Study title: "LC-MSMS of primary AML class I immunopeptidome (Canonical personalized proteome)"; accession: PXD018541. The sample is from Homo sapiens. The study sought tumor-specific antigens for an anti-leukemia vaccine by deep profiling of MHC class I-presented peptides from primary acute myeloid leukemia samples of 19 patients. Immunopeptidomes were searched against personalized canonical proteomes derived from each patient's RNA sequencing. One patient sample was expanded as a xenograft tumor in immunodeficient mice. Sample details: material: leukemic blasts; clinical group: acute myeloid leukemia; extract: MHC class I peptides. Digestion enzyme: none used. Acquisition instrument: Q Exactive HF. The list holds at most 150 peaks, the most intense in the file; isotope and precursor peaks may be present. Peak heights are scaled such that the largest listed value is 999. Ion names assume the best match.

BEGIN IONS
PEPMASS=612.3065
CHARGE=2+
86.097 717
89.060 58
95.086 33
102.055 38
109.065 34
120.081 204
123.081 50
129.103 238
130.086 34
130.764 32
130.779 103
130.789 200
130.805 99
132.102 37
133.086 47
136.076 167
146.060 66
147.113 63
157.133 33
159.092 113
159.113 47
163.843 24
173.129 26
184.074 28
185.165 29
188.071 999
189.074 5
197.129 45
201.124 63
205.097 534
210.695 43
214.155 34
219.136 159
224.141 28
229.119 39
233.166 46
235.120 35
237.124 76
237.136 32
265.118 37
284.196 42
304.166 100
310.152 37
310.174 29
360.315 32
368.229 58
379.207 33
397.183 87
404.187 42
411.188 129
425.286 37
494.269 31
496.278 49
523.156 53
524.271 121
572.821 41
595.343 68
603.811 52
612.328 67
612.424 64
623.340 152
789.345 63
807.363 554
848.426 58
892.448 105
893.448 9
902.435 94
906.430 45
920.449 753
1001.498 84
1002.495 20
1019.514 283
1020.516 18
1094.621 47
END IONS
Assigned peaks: 86.097 is imm(L/I); 159.092 is imm(W); 201.124 is int(DL-CO); 205.097 is y1; 229.119 is int(DL); 304.166 is y2; 310.152 is b3; 397.183 is b4; 404.187 is b8(2+); 411.188 is int(PPTD); 524.271 is int(PPTDL); 623.340 is int(PPTDLV); 807.363 is b8; 892.448 is a9; 893.448 is a9+i; 902.435 is b9-H2O; 920.449 is b9; 1001.498 is b10-H2O; 1002.495 is b10-H2O+i; 1019.514 is b10; 1020.516 is b10+i
Putative peptide: ATHSPPTDLVW
Assignment confidence: confident, 99%
Intensity explained: 50%
Bond coverage: 5 of 10
From protein: Prelamin-A/C (LMNA, P02545)
Protein positions: 504-514
Species: Homo sapiens
Residues whose order the peaks leave open: A1-H3, P5-D8